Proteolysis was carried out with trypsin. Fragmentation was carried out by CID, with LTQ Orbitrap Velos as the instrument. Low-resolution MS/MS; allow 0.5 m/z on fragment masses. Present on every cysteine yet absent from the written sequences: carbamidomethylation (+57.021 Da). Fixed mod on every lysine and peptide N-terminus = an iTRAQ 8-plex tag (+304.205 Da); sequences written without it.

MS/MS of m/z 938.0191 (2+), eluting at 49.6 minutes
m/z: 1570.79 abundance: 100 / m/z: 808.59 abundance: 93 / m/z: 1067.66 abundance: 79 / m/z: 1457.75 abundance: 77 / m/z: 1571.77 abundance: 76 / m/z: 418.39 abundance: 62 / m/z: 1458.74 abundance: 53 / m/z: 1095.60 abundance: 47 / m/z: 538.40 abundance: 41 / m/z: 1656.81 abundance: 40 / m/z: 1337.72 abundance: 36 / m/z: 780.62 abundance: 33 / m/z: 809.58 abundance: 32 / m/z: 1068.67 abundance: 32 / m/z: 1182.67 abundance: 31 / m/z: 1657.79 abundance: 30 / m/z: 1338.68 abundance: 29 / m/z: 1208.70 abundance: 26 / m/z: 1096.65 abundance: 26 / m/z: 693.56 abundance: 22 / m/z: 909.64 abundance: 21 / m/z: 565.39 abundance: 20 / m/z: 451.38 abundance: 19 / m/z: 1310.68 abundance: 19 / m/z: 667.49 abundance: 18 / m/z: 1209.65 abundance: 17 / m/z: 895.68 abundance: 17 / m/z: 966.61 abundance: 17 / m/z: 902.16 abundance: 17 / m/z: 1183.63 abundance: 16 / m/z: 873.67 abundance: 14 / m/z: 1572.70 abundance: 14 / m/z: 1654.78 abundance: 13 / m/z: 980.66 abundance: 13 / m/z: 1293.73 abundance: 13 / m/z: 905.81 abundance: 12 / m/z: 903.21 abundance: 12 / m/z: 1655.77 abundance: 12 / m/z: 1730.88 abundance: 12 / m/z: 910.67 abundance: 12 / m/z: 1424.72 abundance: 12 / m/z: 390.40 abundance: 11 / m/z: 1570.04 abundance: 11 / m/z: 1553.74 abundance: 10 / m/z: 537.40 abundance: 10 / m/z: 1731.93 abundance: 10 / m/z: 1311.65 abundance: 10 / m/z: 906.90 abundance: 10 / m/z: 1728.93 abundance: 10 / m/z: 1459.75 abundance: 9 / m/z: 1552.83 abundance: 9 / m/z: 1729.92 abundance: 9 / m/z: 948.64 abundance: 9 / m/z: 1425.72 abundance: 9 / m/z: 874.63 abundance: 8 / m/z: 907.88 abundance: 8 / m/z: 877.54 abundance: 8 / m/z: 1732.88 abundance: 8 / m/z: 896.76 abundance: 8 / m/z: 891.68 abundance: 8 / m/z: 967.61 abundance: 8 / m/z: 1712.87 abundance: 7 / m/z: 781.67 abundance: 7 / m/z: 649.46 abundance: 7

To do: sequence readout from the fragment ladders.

The precursor's neutral mass is 1874.024 Da, given m/z 938.0191 and charge 2+.

y series read C-terminus first; origin at water plus a proton (19.018):
y1 451.38: +432.36 = K(+304.21)
y2 538.40: +87.02 = S
y3 667.49: +129.09 = E
y4 780.62: +113.13 = L/I
y5 909.64: +129.02 = E
y6 980.66: +71.02 = A
y7 1067.66: +87.00 = S
y8 1182.67: +115.01 = D
y9 1310.68: +128.01 = Q
y10 1457.75: +147.07 = F
The whole peptide (MH+) lies 417.28 above the last y ion, matching L/I with the terminal +304.21

b series, N-terminal residue first, counted from a proton (1.007):
b1 418.39: +417.38 = L/I with the terminal +304.21
b2 565.39: +147.00 = F
b3 693.56: +128.17 = Q
b4 808.59: +115.03 = D
b5 895.68: +87.09 = S
b6 966.61: +70.93 = A
b7 1095.60: +128.99 = E
b8 1208.70: +113.10 = L/I
b9 1337.72: +129.02 = E
b10 1424.72: +87.00 = S
(MH+ - H2O) less the final b ion: 432.30 = K(+304.21)

The matched peptide reads IFQDSAELESK and has a calculated mass of 1874.025 Da. The mass differences alone cannot distinguish L from I.

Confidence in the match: 99%
Peak assignments: 451.38 y1, 538.40 y2, 667.49 y3, 780.62 y4, 909.64 y5, 980.66 y6, 1067.66 y7, 1182.67 y8, 1310.68 y9, 1457.75 y10, 418.39 b1, 565.39 b2, 693.56 b3, 808.59 b4, 895.68 b5, 966.61 b6, 1095.60 b7, 1208.70 b8, 1337.72 b9, 1424.72 b10, 649.46 y3-18, 891.68 y5-18, 1293.73 y9-17, 877.54 b5-18, 948.64 b6-18, 390.40 a1, 537.40 a2, 781.67 y4 isotope, 809.58 b4 isotope, 896.76 b5 isotope, 910.67 y5 isotope, 967.61 b6 isotope, 1068.67 y7 isotope, 1096.65 b7 isotope, 1183.63 y8 isotope, 1209.65 b8 isotope, 1311.65 y9 isotope, 1338.68 b9 isotope, 1425.72 b10 isotope, 1458.74 y10 isotope